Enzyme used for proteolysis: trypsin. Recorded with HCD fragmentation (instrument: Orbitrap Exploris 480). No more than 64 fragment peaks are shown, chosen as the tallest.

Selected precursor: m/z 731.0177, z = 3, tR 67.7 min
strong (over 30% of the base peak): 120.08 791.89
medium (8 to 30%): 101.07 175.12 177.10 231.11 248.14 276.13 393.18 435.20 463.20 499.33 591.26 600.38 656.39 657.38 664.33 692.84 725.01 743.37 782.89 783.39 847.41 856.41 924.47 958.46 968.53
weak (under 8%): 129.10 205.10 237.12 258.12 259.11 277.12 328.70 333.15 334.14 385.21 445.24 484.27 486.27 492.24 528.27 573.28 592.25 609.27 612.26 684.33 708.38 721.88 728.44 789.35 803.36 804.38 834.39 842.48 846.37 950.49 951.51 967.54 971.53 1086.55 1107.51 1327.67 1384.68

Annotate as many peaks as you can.
175.12: y1; 499.33: y4; 600.38: y5; 728.44: y6; 842.48: y7; 971.53: y8; 486.27: y8^2; 1086.55: y9; 1327.67: y12; 664.33: y12^2; 1384.68: y13; 692.84: y13^2; 743.37: y14^2; 791.89: y15^2; 856.41: y16^2; 958.46: y18^2; 276.13: b2; 333.15: b3; 609.27: b5; 684.33: y13-17^2; 782.89: y15-18^2; 783.39: y15-17^2; 847.41: y16-18^2; 258.12: b2-18; 259.11: b2-17; 463.20: b4-17; 591.26: b5-18; 789.35: b7-18; 846.37: b8-18; 101.07: a1; 248.14: a2; 725.01: parent-18^3; 177.10: int FG-28; 205.10: int FG; 277.12: int FE; 334.14: int GFE; 120.08: imm(F)

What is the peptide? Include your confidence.
QFGFEPTGPGSDENQTPVKR (almost certain, 99%)

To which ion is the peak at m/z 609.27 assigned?
It is b5 at m/z 609.27: the first 5 residues (QFGFE), charge 1+.